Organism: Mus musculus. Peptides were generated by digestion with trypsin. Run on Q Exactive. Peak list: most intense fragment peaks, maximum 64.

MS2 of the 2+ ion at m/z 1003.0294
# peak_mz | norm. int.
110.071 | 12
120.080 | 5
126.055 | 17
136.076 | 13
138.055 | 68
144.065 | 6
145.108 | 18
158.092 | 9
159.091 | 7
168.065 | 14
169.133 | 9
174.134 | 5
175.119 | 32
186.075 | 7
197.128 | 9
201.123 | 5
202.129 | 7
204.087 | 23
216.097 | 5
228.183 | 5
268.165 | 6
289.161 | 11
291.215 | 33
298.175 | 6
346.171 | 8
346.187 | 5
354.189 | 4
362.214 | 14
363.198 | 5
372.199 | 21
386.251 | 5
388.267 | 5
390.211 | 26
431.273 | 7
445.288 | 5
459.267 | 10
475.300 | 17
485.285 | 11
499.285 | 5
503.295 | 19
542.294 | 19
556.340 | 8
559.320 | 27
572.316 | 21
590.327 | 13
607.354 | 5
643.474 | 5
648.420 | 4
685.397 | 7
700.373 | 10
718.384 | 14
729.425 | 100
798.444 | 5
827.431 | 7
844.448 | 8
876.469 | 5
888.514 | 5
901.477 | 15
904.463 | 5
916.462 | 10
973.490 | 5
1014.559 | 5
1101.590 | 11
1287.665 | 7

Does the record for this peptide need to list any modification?
Yes, list an iTRAQ 4-plex tag on the N-terminus and deamidation on N11.

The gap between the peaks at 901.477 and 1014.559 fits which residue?
A difference of 113.082 is observed; it matches leucine or isoleucine (L/I), residue mass 113.084.

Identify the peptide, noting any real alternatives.
[+144.1021]-GSTLSQWSLGN[+0.9840]GIPVTSR - secure

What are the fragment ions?
m/z 729.43: y7+
m/z 175.12: y1+
m/z 559.32: y5+
m/z 390.21: b3+
m/z 372.20: b3-H2O+
m/z 572.32: b5-H2O+
m/z 503.30: b4+
m/z 542.29: y5-NH3+
m/z 145.11: intact tag
m/z 475.30: a4+
m/z 901.48: y9+
m/z 718.38: b6+
m/z 362.21: a3+
m/z 590.33: b5+
m/z 485.29: b4-H2O+
m/z 1101.59: y11+
m/z 289.16: b2+
m/z 700.37: b6-H2O+
m/z 169.13: internal PV-CO
m/z 197.13: internal PV
m/z 158.09: y1-NH3+
m/z 844.45: y8+
m/z 346.17: y3-NH3+
m/z 1287.67: y12+
m/z 202.13: b1+
m/z 159.09: imm W
m/z 827.43: y8-NH3+
m/z 298.18: internal PVT
m/z 268.17: internal GIP
m/z 216.10: internal SQ
m/z 973.49: b8-H2O+
m/z 201.12: internal LS
m/z 876.47: a7+
m/z 363.20: y3+
m/z 1014.56: y10+
m/z 174.13: a1+
m/z 904.46: b7+

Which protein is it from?
Endoplasmic reticulum metallopeptidase 1 (Ermp1, Q3UVK0), residues 803 to 820.

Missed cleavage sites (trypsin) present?
Count: 0.

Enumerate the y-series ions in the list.
y1, y3, y5, y7, y8, y9, y10, y11 and y12.